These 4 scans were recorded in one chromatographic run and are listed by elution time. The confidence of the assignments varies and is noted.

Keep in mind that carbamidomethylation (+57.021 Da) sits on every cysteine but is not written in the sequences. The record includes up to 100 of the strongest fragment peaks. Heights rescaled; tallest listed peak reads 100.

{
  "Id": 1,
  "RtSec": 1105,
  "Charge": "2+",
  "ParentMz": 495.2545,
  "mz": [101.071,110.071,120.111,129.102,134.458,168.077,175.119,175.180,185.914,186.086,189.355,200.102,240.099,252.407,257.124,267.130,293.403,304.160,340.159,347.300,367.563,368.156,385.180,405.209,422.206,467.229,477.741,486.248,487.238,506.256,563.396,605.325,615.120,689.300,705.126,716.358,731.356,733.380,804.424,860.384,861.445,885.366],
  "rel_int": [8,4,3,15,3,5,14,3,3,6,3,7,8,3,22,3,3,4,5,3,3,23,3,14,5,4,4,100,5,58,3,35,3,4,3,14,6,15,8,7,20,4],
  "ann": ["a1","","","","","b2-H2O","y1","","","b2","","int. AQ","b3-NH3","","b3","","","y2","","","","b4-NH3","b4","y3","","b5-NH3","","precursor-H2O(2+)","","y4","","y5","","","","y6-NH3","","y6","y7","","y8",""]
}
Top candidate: QGAQVTTER, confident
Formula: C39H68N14O16; Intensity explained: 80%; Stretches of unproven order: none

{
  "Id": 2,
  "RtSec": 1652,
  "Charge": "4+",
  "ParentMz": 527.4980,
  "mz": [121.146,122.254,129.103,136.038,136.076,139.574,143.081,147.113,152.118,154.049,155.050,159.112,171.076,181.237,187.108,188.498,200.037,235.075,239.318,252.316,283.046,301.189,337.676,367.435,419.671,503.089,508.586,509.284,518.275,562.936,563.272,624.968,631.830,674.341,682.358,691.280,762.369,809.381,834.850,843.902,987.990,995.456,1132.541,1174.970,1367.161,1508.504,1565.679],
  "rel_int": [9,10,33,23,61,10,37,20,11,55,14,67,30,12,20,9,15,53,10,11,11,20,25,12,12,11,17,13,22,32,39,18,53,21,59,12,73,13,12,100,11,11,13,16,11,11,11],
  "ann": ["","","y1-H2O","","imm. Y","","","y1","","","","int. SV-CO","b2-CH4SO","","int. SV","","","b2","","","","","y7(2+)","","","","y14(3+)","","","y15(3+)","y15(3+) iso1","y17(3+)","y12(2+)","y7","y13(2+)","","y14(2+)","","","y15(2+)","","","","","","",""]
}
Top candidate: SM[+15.9949]SVYCTPTRPHPTGQGSK, probable
Formula: C87H139N27O30S2; Intensity explained: 62%; Stretches of unproven order: S1-M2, S3-V4, P8-H12, P13-S18

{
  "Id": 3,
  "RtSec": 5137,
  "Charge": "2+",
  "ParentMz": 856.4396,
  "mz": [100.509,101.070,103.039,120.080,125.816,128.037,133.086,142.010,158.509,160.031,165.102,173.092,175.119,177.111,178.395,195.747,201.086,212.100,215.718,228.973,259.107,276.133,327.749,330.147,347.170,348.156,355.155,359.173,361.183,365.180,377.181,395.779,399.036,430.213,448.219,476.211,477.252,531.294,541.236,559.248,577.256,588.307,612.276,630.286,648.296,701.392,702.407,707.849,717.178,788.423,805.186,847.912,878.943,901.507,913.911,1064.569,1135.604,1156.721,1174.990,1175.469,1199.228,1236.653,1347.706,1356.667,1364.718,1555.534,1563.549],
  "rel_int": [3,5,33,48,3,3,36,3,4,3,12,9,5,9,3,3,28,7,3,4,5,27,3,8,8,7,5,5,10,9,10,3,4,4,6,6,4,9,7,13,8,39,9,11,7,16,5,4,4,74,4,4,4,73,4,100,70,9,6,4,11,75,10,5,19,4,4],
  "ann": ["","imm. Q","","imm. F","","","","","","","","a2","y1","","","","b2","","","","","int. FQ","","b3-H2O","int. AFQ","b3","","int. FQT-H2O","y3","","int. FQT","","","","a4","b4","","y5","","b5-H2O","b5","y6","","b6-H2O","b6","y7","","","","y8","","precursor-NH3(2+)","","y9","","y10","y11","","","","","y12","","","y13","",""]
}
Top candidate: EAFQTAYLSLGGLGER, confident
Formula: C76H118N20O25; Intensity explained: 73%; Stretches of unproven order: E1-A2, G12-L13, G14-E15

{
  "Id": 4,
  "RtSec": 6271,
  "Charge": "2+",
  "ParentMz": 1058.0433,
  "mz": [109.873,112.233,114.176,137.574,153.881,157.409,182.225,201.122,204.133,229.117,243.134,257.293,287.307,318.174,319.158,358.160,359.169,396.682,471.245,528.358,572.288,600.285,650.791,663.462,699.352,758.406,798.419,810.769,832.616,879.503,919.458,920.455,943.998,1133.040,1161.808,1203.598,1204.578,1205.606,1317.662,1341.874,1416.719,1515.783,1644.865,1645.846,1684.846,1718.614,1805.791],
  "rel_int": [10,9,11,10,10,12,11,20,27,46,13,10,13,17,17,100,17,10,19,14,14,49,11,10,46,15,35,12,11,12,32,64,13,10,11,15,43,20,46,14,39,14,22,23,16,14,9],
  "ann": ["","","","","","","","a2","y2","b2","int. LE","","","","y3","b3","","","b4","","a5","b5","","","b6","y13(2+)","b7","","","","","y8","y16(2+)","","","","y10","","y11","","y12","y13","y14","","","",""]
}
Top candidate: DLEIEVVLFHPNYNIN[+0.9840]GK, likely; alternatively DLEIEVVLFHPN[+0.9840]YNINGK, unlikely; alternatively DLEIEVVLFHPNYN[+0.9840]INGK, unlikely
Too few site-determining ions to place the modification firmly.

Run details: Organism(s): Homo sapiens. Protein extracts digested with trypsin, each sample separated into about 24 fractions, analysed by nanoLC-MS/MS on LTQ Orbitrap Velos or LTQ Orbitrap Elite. The proteins had been digested by trypsin. Which fragmentation method? HCD.